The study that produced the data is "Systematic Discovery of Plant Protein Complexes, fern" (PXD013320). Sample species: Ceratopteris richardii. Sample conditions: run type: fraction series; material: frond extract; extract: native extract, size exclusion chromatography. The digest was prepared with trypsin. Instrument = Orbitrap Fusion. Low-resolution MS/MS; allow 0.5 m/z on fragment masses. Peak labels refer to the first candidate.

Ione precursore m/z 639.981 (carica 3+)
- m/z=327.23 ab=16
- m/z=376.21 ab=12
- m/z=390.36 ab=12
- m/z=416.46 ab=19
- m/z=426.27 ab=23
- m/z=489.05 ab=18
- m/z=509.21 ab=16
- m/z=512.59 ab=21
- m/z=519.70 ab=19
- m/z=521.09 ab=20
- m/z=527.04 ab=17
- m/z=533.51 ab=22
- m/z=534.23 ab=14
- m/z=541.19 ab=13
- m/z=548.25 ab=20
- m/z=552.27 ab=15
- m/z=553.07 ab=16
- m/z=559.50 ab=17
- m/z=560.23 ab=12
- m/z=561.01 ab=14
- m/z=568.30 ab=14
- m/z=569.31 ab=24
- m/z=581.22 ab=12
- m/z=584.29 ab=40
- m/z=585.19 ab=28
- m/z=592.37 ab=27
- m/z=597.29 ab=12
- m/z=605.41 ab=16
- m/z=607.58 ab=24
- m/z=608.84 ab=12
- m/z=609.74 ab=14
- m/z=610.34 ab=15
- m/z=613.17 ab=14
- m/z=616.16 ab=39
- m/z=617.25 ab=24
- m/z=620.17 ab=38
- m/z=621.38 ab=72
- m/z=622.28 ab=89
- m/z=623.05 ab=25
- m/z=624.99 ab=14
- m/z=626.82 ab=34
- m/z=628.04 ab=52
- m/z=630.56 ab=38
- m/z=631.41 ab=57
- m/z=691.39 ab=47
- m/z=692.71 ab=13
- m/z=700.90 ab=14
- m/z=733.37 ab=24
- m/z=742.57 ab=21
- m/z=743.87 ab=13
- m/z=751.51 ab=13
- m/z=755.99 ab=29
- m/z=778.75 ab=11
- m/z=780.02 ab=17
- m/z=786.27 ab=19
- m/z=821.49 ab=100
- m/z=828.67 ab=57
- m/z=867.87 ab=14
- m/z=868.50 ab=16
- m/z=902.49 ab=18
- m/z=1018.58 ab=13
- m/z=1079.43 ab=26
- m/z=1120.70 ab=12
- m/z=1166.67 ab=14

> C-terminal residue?
K = lysine.

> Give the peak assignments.
- 416.46: y4
- 616.16: y6
- 584.29: y11++
- 691.39: y13++
- 755.99: y14++
- 821.49: y15++

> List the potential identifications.
* EM(ox)MEDVTSHLLAEGVLK (prob. 90%)
* EMM(ox)EDVTSHLLAEGVLK (prob. 5%)
Positional isomers that this scan does not fully resolve.